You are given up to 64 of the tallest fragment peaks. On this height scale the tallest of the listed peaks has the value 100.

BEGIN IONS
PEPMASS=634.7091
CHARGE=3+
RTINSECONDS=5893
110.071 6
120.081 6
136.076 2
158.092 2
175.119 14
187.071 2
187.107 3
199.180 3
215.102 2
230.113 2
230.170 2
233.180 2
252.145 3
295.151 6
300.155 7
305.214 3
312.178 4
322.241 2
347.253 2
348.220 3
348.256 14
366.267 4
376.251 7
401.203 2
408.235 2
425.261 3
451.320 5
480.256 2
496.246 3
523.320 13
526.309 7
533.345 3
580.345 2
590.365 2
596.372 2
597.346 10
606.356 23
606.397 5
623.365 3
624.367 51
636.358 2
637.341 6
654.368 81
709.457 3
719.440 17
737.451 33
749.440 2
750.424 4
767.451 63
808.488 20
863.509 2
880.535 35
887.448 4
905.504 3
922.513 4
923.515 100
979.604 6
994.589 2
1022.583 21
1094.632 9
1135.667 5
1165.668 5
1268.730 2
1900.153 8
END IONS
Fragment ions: 175.119: y1+ +R; 312.178: y2+ +H; 425.261: y3+ +L; 526.309: y4+ +T; 597.346: y5+ +A; 654.368: y6+ +G; 767.451: y7+ +L; 880.535: y8+ +L; 979.604: y9+ +V; 1094.632: y10+ +D; 1165.668: y11+ +A; 376.251: b1+ +[TMTpro]-A; 523.320: b2+ +F; 624.367: b3+ +T; 737.451: b4+ +L; 808.488: b5+ +A; 923.515: b6+ +D; 1022.583: b7+ +V; 1135.667: b8+ +L; 158.092: y1-NH3+; 295.151: y2-NH3+; 408.235: y3-NH3+; 636.358: y6-H2O+; 637.341: y6-NH3+; 749.440: y7-H2O+; 750.424: y7-NH3+; 863.509: y8-NH3+; 606.356: b3-H2O+; 719.440: b4-H2O+; 905.504: b6-H2O+; 348.256: a1+; 596.372: a3+; 709.457: a4+; 994.589: a7+; 187.071: internal-AD; 187.107: internal-DV-CO; 215.102: internal-DV; 230.113: internal-GAT; 300.155: internal-LAD; 401.203: internal-TLAD; 110.071: imm. H; 120.081: imm. F; 305.214: cleaved tag
Rank 1: [TMTpro]-AFTLADVLLGATLHR
ID confidence: 0.99
PTMs: a TMTpro tag on the N-terminus
Monoisotopic mass: 1901.1059 Da
Share of listed intensity explained: 90%
Backbone bonds with an ion: 14 of 14
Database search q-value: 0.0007
Taxon: Rattus norvegicus
Observed mass: 1901.105 Da
Peptide ends: one end was not made by the enzyme

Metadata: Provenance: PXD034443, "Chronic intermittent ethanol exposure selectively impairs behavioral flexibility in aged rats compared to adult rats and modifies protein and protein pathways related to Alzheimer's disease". The sample comes from Rattus norvegicus. The sample: material: hippocampus; time: aged (70 weeks old at start); tmt mix: ethanol gavage and water gavage rats; fraction: 17. The proteins had been digested by trypsin. Acquisition was done on Q Exactive HF.